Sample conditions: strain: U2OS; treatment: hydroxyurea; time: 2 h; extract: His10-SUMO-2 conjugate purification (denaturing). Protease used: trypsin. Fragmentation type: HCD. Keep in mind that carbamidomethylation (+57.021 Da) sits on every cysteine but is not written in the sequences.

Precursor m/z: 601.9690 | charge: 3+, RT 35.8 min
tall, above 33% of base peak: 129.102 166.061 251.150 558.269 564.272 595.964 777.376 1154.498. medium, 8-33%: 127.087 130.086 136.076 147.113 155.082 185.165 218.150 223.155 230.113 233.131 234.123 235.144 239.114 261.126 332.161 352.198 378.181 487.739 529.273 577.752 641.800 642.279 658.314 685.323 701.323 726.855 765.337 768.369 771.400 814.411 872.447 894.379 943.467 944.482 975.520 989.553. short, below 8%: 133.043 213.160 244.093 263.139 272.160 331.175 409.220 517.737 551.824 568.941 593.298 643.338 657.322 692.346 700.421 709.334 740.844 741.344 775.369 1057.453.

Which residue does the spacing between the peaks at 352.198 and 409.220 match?
The separation is 57.022, consistent with glycine (G) at residue mass 57.021.

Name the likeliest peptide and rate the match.
IHTGIKPYECNICAK, 0.99

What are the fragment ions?
129.102	y1-H2O
130.086	y1-NH3
133.043	imm. C(cam)
136.076	imm. Y
147.113	y1
218.150	y2
223.155	a2
239.114	int HT
251.150	b2
272.160	int TGI
352.198	b3
378.181	y3
409.220	b4
564.272	y14(3+)
577.752	y9(2+)
595.964	parent-H2O(3+)
641.800	y10(2+)
657.322	b11(2+)
726.855	y12(2+)
765.337	y6
768.369	y13-H2O(2+)
777.376	y13(2+)
894.379	y7
1057.453	y8
1154.498	y9